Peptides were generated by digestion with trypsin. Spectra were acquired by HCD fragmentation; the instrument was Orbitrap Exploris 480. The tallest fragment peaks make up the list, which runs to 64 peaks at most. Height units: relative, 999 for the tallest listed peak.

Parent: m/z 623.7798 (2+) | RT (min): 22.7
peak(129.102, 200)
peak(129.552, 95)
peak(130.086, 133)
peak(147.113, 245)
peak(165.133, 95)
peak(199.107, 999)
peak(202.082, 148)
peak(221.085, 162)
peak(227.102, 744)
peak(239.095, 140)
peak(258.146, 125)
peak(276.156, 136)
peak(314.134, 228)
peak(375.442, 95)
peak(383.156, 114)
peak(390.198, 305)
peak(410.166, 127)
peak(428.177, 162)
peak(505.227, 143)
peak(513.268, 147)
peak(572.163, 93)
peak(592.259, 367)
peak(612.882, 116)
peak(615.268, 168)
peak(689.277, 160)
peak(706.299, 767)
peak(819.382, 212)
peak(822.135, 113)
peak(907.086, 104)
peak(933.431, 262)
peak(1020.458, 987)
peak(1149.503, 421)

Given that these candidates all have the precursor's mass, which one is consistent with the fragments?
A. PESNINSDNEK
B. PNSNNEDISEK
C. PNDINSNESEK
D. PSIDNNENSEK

The answer is A, PESNINSDNEK. b and y ion matches: 13 for A, 3 for B, 3 for C and 3 for D.

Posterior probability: 0.99
Peaks accounted for:
mz,ion
199.107,a2+
1020.458,y9+
706.299,y6+
227.102,b2+
1149.503,y10+
592.259,y5+
390.198,y3+
933.431,y8+
147.113,y1+
314.134,b3+
819.382,y7+
129.102,y1-H2O+
615.268,p-NH3++
428.177,b4+
689.277,y6-NH3+
202.082,int SN
505.227,y4+
276.156,y2+
130.086,y1-NH3+
410.166,b4-H2O+
258.146,y2-H2O+